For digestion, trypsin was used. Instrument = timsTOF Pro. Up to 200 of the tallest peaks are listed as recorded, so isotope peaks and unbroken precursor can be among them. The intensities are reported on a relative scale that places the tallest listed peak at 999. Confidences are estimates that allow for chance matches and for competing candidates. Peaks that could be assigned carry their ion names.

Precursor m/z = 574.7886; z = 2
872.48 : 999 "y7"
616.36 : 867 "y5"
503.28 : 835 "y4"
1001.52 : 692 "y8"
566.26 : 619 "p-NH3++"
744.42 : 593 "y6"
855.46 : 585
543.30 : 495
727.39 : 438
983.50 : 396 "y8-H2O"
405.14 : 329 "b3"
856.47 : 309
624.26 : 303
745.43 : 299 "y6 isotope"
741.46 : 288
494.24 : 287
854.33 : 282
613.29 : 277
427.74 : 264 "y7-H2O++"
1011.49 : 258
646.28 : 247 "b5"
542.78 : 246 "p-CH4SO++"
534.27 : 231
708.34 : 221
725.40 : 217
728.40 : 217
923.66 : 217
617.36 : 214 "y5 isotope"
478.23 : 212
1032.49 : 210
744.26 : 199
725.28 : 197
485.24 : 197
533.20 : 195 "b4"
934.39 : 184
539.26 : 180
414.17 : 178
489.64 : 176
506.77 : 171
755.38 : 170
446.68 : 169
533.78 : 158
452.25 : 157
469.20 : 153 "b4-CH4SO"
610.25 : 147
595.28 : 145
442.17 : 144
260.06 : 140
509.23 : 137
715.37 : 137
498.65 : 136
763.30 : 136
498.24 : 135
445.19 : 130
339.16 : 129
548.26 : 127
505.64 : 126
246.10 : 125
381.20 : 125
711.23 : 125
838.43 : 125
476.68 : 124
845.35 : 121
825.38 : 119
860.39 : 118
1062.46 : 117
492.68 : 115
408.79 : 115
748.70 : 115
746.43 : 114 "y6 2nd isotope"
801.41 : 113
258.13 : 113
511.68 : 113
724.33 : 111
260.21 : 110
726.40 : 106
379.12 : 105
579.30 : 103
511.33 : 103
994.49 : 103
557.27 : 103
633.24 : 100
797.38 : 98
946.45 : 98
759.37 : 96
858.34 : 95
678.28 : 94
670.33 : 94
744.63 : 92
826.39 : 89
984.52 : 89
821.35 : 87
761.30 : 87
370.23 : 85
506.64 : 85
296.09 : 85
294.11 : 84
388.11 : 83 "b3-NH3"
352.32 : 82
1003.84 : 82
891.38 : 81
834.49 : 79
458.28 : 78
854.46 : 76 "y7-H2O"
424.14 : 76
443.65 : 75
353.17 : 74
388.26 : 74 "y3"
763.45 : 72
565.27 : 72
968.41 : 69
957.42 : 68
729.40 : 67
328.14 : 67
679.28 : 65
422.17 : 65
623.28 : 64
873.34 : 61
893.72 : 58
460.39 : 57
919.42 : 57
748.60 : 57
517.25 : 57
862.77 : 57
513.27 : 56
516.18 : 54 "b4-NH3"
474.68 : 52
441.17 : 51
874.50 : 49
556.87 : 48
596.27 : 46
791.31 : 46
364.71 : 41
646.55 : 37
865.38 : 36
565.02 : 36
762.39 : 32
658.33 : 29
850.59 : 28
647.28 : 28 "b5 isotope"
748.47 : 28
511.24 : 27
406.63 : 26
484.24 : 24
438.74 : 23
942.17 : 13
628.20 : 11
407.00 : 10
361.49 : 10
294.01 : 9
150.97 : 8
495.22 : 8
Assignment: M(ox)EQQIDQIK, probability 99%
Modifications: oxidation on M1
Formula: C47H81N13O18S
Monoisotopic mass: 1147.5543 Da
Error: +7.2 ppm
Intensity explained: 32%
Order not fixed by the main ion series: Q7-K9